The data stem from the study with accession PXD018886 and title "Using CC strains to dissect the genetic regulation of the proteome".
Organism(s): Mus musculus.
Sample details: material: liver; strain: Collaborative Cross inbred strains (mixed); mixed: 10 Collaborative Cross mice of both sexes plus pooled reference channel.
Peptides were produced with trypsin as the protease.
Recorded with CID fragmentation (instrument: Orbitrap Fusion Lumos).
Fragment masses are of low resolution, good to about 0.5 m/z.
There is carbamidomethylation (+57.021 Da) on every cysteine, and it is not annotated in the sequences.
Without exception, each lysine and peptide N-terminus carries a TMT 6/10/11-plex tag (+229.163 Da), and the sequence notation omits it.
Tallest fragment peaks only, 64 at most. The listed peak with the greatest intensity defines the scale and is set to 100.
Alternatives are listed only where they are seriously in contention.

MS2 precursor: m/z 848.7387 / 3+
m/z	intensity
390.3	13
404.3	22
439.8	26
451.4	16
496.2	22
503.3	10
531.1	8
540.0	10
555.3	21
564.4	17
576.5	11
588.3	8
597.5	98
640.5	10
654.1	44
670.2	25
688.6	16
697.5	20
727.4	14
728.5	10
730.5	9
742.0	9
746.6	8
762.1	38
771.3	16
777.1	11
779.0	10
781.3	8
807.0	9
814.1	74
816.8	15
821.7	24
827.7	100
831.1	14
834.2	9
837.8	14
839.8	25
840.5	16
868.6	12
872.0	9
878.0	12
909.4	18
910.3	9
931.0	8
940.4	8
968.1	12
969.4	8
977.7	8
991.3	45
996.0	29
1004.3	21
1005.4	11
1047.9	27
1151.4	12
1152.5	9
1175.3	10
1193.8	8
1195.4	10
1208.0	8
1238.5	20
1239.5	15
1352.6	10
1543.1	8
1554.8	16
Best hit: IPDDHAISDLSM[Oxidation]YNYIEM[Oxidation]R, high, 99%
Modifications: oxidation on M12 and oxidation on M18
Formula: C107[13C]4H171N26[15N]O37S2
Theoretical neutral mass: 2543.1875 Da
Cleavages seen: 13 of 18
Protein's organism: Mus musculus
Neutral mass: 2543.194 Da
Order not fixed by the main ion series: I1-D3, Y13-N14, E17-R19
Fragment annotation: y4 564.4 | y5 727.4 | y7 1004.3 | y8 1151.4 | y9 1238.5 | y12++ 777.1 | y13++ 834.2 | b3 555.3 | b4 670.2 | b5++ 404.3 | b6++ 439.8 | b7++ 496.2 | b8++ 540.0 | b9++ 597.5 | b10++ 654.1 | b11++ 697.5 | b12++ 771.3 | b14++ 909.4 | b16++ 1047.9 | b9-H2O++ 588.3 | b12-H2O++ 762.1 | b15++ or b7 991.3 | y7 13C 1005.4 | y8 13C 1152.5 | y9 13C 1239.5